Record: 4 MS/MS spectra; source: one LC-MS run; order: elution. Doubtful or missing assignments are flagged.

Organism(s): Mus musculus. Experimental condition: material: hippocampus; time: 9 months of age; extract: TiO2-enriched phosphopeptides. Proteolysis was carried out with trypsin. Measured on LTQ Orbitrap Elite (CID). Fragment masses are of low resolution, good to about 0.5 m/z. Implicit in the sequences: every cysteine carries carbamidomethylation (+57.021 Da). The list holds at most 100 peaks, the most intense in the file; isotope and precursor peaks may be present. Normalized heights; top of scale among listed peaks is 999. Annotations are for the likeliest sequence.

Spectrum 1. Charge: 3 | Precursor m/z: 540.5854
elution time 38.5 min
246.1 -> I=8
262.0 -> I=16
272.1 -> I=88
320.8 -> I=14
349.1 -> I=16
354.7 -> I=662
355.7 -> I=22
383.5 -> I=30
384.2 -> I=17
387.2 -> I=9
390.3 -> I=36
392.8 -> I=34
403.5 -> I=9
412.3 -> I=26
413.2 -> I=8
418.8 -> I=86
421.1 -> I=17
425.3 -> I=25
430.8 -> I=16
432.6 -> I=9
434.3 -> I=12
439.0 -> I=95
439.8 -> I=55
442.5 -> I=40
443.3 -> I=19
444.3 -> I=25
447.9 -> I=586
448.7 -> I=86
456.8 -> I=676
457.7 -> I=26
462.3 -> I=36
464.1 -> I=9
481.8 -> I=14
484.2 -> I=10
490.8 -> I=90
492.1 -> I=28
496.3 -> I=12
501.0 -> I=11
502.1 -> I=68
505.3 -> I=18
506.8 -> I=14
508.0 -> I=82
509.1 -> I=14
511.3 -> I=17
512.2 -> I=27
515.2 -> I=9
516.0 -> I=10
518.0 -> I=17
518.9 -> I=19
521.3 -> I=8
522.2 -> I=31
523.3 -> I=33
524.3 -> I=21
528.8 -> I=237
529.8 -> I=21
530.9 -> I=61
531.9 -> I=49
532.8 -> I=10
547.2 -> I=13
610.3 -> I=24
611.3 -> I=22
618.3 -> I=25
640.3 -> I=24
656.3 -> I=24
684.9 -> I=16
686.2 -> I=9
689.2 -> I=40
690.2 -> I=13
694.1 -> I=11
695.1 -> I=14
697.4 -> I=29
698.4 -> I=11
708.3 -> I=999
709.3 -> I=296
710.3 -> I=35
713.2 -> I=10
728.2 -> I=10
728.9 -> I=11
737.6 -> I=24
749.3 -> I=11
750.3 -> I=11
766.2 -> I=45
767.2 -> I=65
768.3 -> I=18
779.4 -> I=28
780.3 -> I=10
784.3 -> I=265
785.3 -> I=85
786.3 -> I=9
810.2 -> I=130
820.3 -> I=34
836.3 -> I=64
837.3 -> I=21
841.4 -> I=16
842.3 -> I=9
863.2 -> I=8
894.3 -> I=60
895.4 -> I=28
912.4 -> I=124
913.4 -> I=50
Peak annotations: 444.3 is y4, 708.3 is y6, 354.7 is y6^2, 779.4 is y7, 836.3 is y8, 418.8 is y8^2, 462.3 is y9^2, 490.8 is y10^2, 640.3 is b6, 784.3 is b8, 912.4 is b10, 456.8 is b10^2, 610.3 is y6-H3PO4, 447.9 is b10-H2O^2, 508.0 is prec-H3PO4^3, 709.3 is y6 iso1, 780.3 is y7 iso1, 785.3 is b8 iso1, 837.3 is y8 iso1, 913.4 is b10 iso1
Best match: KPGNNEGSGAPS(ph)PLSK (moderate, 80%); else KPGNNEGSGAPSPLS(ph)K (very weak, 15%)

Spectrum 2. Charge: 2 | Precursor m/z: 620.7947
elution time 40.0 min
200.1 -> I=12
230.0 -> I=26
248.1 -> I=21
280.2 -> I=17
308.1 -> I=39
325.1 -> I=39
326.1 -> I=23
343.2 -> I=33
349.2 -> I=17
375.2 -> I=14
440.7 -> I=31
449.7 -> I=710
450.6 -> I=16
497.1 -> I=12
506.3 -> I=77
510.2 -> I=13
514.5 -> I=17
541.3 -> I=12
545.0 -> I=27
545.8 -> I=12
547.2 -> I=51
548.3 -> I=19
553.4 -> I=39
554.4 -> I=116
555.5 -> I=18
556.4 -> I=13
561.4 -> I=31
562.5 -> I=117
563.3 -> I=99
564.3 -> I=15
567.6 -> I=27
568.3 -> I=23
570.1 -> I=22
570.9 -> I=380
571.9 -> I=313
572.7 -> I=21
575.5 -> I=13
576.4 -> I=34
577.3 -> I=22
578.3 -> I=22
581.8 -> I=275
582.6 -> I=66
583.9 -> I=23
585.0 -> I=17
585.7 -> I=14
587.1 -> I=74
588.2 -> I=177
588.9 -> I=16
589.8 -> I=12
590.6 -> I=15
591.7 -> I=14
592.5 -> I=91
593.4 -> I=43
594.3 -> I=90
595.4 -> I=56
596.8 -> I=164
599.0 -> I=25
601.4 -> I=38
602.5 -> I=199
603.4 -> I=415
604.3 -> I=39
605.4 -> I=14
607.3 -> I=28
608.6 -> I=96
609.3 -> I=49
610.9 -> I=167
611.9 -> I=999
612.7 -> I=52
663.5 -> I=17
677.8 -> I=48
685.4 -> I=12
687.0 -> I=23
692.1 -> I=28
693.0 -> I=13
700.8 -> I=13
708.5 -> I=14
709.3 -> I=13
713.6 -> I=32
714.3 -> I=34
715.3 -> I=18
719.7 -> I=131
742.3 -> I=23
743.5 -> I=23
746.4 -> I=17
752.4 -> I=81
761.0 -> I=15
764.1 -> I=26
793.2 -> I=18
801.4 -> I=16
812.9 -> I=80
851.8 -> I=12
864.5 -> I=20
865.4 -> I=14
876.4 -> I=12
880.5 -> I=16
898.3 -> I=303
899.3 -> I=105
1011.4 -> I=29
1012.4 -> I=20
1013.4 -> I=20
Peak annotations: 248.1 is y2, 547.2 is y5, 714.3 is y6, 898.3 is y8, 449.7 is y8^2, 1011.4 is y9, 343.2 is b3, 325.1 is b3-H2O, 611.9 is prec-H2O^2, 548.3 is y5 iso1, 715.3 is y6 iso1, 899.3 is y8 iso1, 1012.4 is y9 iso1
Best match: QTLPSS(ph)PTTTK (strong, 85%); else QTLPS(ph)SPTTTK (very weak, 10%)
Precursor mass error: +0.0 ppm
Intensity explained: 34%

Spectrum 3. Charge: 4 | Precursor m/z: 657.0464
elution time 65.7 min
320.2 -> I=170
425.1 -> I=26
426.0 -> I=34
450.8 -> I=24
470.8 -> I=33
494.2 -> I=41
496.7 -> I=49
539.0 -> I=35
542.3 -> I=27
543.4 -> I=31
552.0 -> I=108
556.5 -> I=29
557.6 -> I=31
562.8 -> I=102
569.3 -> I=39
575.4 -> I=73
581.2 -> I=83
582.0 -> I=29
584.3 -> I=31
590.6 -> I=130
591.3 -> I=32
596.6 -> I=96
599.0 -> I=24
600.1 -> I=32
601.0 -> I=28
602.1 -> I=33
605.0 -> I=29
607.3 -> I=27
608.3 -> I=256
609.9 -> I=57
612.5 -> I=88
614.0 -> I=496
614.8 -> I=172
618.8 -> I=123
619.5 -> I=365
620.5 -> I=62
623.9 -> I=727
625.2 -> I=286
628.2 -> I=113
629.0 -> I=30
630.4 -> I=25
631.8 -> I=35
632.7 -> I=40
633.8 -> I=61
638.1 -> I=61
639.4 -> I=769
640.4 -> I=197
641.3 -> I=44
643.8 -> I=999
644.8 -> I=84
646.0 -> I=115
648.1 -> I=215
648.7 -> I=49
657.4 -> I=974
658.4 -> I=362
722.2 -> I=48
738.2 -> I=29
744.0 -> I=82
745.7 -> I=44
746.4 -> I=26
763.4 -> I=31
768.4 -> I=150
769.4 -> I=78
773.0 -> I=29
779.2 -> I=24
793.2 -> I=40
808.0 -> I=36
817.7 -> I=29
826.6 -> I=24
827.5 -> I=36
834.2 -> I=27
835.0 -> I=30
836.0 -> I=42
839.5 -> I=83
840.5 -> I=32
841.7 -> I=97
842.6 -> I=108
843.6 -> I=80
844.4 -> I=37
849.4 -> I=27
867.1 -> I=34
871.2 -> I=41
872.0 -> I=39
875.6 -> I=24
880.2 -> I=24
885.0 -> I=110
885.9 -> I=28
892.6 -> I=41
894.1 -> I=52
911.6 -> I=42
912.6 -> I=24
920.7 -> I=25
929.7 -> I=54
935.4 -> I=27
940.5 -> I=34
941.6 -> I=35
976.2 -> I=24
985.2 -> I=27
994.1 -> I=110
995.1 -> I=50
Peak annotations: 542.3 is y4, 639.4 is y5, 320.2 is y5^2, 768.4 is y6, 839.5 is y7, 940.5 is y8, 581.2 is b6, 994.1 is b20^2, 744.0 is y14-H2O^2, 885.0 is b18-H2O^2, 582.0 is b6 iso1, 640.4 is y5 iso1, 769.4 is y6 iso1, 840.5 is y7 iso1
Best match: ETAAAHQASSS(ph)PPIDAATAEPYGFR (weak, 55%); else ETAAAHQASS(ph)SPPIDAATAEPYGFR (very weak, 20%); else ETAAAHQAS(ph)SSPPIDAATAEPYGFR (very weak, 15%)

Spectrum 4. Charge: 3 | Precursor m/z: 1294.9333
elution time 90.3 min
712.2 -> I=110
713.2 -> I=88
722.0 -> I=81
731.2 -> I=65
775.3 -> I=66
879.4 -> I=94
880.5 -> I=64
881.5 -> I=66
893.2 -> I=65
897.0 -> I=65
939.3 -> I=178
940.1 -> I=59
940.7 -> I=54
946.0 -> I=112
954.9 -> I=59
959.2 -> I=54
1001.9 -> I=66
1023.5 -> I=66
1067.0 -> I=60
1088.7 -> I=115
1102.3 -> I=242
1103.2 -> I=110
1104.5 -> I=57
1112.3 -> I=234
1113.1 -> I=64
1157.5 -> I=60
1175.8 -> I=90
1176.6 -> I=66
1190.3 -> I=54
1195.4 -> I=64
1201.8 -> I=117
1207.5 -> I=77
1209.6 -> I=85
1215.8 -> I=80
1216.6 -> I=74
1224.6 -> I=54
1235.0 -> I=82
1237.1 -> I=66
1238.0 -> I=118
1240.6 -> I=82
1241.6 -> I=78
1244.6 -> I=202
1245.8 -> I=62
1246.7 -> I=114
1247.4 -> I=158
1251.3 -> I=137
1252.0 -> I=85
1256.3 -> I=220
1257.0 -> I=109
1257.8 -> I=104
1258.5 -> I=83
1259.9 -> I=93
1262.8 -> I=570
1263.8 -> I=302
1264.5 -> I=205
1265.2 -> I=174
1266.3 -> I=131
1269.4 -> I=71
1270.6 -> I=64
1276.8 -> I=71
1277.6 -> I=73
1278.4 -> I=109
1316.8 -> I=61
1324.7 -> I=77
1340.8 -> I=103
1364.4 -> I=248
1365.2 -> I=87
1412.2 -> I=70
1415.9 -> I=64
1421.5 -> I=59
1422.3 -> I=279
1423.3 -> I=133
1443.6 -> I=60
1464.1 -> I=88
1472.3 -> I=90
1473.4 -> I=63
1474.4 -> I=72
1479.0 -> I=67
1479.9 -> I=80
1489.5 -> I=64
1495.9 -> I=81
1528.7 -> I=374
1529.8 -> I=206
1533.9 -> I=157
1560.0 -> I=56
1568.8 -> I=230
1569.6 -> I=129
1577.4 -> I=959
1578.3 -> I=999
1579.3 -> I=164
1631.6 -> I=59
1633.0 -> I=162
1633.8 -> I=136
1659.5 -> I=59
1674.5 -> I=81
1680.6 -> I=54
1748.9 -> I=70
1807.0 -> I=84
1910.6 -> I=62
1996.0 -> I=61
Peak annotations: 879.4 is y7, 1157.5 is y9, 1258.5 is y10, 722.0 is y12^2, 881.5 is y15^2, 1001.9 is y18^2, 1102.3 is y20^2, 1364.4 is y26^2, 1472.3 is y28^2, 1528.7 is y29^2, 1577.4 is y30^2, 1748.9 is y33^2, 1209.6 is y34^3, 1680.6 is b16, 1412.2 is b28^2, 1240.6 is y10-H2O, 1479.9 is y29-H3PO4^2, 712.2 is b6-H2O, 1023.5 is b9-H2O, 1560.0 is b31-H3PO4^2, 1264.5 is y24^2 or b25^2, 880.5 is y7 iso1, 1241.6 is y10-H2O iso1
Best match: QEESQQPLTDLSPAGVTVLGAFGDSPTPT(ph)PDHEEPR (moderate, 70%); else QEESQQPLTDLSPAGVTVLGAFGDSPT(ph)PTPDHEEPR (very weak, 10%); else QEESQQPLTDLSPAGVTVLGAFGDS(ph)PTPTPDHEEPR (very weak, 5%)